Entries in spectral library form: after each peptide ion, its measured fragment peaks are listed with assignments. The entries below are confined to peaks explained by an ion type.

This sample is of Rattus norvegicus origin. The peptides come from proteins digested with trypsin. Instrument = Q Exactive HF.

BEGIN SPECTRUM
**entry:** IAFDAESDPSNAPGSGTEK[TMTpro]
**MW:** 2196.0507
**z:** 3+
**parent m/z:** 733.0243
120.08 → 19 = immonium F
155.08 → 13 = internal-PG
157.13 → 12 = a2
185.09 → 4 = internal-PS
185.13 → 15 = b2
201.09 → 5 = internal-AE
242.11 → 9 = internal-PGS
263.10 → 7 = internal-FD
281.12 → 10 = internal-PSN-H2O
299.14 → 16 = internal-PSN
305.21 → 6 = tag ion
316.11 → 4 = internal-DAE
334.14 → 13 = internal-AFD
370.17 → 18 = internal-PSNA
405.18 → 6 = internal-AFDA
447.22 → 5 = b4
451.32 → 43 = y1
463.18 → 4 = internal-FDAE
562.35 → 8 = y2-H2O
580.36 → 31 = y2
647.30 → 6 = b6
681.41 → 17 = y3
720.42 → 9 = y4-H2O
738.43 → 28 = y4
807.45 → 8 = y5-H2O
825.47 → 16 = y5
831.36 → 5 = b8-H2O
849.36 → 16 = b8
864.47 → 13 = y6-H2O
882.49 → 26 = y6
961.53 → 47 = y7-H2O
979.54 → 100 = y7
1015.44 → 4 = b10-H2O
1032.56 → 5 = y8-H2O
1050.58 → 8 = y8
1218.53 → 7 = b12
1330.69 → 5 = y11-H2O
END SPECTRUM
Estimated confidence: near certain, 99%

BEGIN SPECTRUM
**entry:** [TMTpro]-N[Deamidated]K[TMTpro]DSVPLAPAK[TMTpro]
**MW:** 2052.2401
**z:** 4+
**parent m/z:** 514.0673
141.10 → 12 = internal-AP-CO
169.10 → 6 = internal-AP
183.15 → 10 = internal-PL-CO
211.14 → 9 = internal-PL
282.18 → 4 = internal-PLA
305.21 → 4 = tag ion
420.24 → 3 = b1
451.32 → 30 = y1
522.36 → 40 = y2
601.40 → 1 = y3-H2O
619.41 → 76 = y3
690.45 → 7 = y4
852.54 → 3 = b2
967.57 → 20 = b3
1026.61 → 5 = a4
1036.59 → 19 = b4-H2O
1054.60 → 58 = b4
1125.68 → 47 = a5
1135.66 → 18 = b5-H2O
1153.67 → 100 = b5
1250.72 → 15 = b6
1335.81 → 7 = a7
1363.81 → 22 = b7
1434.84 → 5 = b8
END SPECTRUM
Estimated confidence: near certain, 99%

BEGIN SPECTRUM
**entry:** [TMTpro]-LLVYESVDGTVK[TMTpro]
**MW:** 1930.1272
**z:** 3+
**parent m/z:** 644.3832
136.08 → 44 = immonium Y
159.11 → 7 = internal-SV-CO
187.11 → 3 = internal-SV
215.10 → 2 = internal-VD
256.09 → 3 = internal-DGT-H2O
265.12 → 3 = internal-YE-CO
274.10 → 2 = internal-DGT
293.11 → 9 = internal-YE
302.13 → 3 = internal-SVD
305.21 → 6 = tag ion
362.13 → 14 = internal-YES-H2O
380.15 → 2 = internal-YES
390.30 → 3 = a1
418.30 → 16 = b1
451.32 → 61 = y1
531.38 → 39 = b2
550.39 → 26 = y2
602.46 → 4 = a3
630.45 → 100 = b3
651.44 → 7 = y3
690.45 → 8 = y4-H2O
708.46 → 17 = y4
765.52 → 3 = a4
793.51 → 39 = b4
805.47 → 12 = y5-H2O
823.48 → 22 = y5
894.56 → 2 = a5
904.54 → 2 = b5-H2O
922.56 → 24 = b5
991.58 → 30 = b6-H2O
1009.59 → 18 = b6
1090.65 → 3 = b7-H2O
1223.68 → 2 = b8
1363.74 → 2 = b10-H2O
END SPECTRUM
Estimated confidence: near certain, 99%